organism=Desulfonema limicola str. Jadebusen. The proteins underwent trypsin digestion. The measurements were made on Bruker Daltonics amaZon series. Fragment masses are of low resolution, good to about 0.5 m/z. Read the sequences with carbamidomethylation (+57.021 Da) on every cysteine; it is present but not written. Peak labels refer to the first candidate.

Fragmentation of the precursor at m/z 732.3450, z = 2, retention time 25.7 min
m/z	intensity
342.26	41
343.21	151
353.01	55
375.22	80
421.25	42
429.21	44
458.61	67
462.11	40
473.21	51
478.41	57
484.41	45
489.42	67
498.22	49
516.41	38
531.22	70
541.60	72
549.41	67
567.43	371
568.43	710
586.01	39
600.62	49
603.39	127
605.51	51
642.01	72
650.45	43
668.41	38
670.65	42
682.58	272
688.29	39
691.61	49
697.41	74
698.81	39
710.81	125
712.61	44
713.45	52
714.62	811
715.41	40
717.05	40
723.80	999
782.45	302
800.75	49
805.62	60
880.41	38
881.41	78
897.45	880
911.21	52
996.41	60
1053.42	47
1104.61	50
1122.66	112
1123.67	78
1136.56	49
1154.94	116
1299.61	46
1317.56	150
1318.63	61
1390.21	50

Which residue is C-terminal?
K (lysine).

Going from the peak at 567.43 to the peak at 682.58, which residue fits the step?
Observed difference: 115.15. Matching residue: aspartate (D). Residue mass: 115.03.

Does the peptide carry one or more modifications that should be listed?
No.

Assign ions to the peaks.
342.26: b3 | 421.25: b4-18 | 549.41: y5-18 | 567.43: y5 | 650.45: b6-17 | 682.58: y6 | 723.80: prec-18^2 | 782.45: b7 | 880.41: b8-17 | 897.45: b8 | 996.41: b9 | 1053.42: b10 | 1104.61: y10-18 | 1122.66: y10 | 1123.67: y10 M+1 | 1136.56: b11-18 | 1154.94: b11 | 1299.61: b12-18 | 1317.56: b12 | 1318.63: b12 M+1

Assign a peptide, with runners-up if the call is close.
ANRPNNDDVGTYK
Estimated probability: 99%

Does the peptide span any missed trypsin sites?
Zero missed sites.

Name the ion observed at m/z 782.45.
m/z 782.45 corresponds to b7, i.e. the first 7 residues (ANRPNND), charge 1+.

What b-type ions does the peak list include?
b3, b7, b8, b9, b10, b11 and b12.